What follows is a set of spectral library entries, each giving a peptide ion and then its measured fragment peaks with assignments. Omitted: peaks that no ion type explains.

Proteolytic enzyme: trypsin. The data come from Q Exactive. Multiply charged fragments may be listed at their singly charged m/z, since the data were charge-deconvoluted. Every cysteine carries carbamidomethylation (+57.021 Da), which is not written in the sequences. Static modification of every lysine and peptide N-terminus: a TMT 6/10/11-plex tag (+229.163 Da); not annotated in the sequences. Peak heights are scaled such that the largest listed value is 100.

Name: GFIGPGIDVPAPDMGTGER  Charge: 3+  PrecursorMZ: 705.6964
<peaks>
120.081 | 14 <imm. F>
141.102 | 22 <PA-CO internal>
155.082 | 12 <GP internal>
158.093 | 5 <y1-NH3+>
169.097 | 13 <PA internal>
175.119 | 21 <y1+>
185.092 | 6 <PD-CO internal>
212.103 | 5 <GPG internal>
213.087 | 20 <PD internal>
230.170 | 29 <cleaved tag>
268.166 | 5 <IGP internal>
284.124 | 3 <APD internal>
287.192 | 16 <b1+>
344.128 | 5 <PDM internal>
344.156 | 3 <y3-NH3+>
383.193 | 27 <PGID internal>
406.265 | 26 <a2+>
434.260 | 65 <b2+>
462.230 | 4 <y4+>
519.253 | 13 <y5+>
519.350 | 23 <a3+>
547.345 | 57 <b3+>
604.366 | 100 <b4+>
633.265 | 4 <y6-NH3+>
650.293 | 75 <y6+>
701.419 | 5 <b5+>
730.446 | 8 <a6+>
758.440 | 64 <b6+>
765.320 | 19 <y7+>
843.530 | 8 <a7+>
845.345 | 4 <y8-NH3+>
862.373 | 54 <y8+>
871.524 | 7 <b7+>
933.410 | 10 <y9+>
968.541 | 5 <b8-H2O+>
986.551 | 71 <b8+>
1013.438 | 4 <y10-NH3+>
1030.463 | 78 <y10+>
1085.619 | 3 <b9+>
</peaks>
P(correct): 99%

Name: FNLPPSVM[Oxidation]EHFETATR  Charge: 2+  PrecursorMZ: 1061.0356
<peaks>
120.081 | 2 <imm. F>
158.092 | 2 <y1-NH3+>
175.119 | 12 <y1+>
230.170 | 52 <cleaved tag>
259.140 | 3 <y2-NH3+>
282.145 | 2 <PPS internal>
347.203 | 3 <y3+>
349.243 | 15 <a1+>
377.238 | 29 <b1+>
448.251 | 9 <y4+>
463.286 | 20 <a2+>
491.281 | 100 <b2+>
576.371 | 52 <a3+>
577.294 | 2 <y5+>
604.366 | 38 <b3+>
701.418 | 3 <b4+>
724.363 | 4 <y6+>
861.421 | 14 <y7+>
885.502 | 2 <b6+>
956.576 | 5 <a7+>
972.452 | 4 <y8-H2O+>
984.571 | 2 <b7+>
990.464 | 4 <y8+>
1073.501 | 5 <y9-CH4SO+>
1172.570 | 2 <y10-CH4SO+>
1196.651 | 3 <b9-CH4SO+>
1259.601 | 3 <y11-CH4SO+>
1333.710 | 3 <b10-CH4SO+>
1356.654 | 16 <y12-CH4SO+>
1453.707 | 45 <y13-CH4SO+>
1517.706 | 3 <y13+>
1566.791 | 3 <y14-CH4SO+>
1680.835 | 4 <y15-CH4SO+>
</peaks>
P(correct): 99%

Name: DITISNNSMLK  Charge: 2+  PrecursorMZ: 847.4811
<peaks>
230.170 | 100 <cleaved tag>
345.197 | 59 <b1+>
376.276 | 62 <y1+>
430.286 | 16 <a2+>
458.281 | 26 <b2+>
489.359 | 23 <y2+>
531.335 | 6 <a3+>
541.319 | 12 <b3-H2O+>
559.329 | 41 <b3+>
620.401 | 7 <y3+>
644.417 | 5 <a4+>
654.402 | 4 <b4-H2O+>
672.413 | 16 <b4+>
707.432 | 8 <y4+>
759.447 | 5 <b5+>
821.474 | 8 <y5+>
838.482 | 3 <p-H2O++>
873.487 | 6 <b6+>
918.498 | 3 <y6-NH3+>
935.519 | 6 <y6+>
987.532 | 5 <b7+>
1022.550 | 17 <y7+>
1056.550 | 4 <b8-H2O+>
1074.563 | 9 <b8+>
1135.634 | 5 <y8+>
1205.606 | 3 <b9+>
1236.681 | 5 <y9+>
1318.693 | 3 <b10+>
1693.963 | 42 <p+>
</peaks>
P(correct): 99%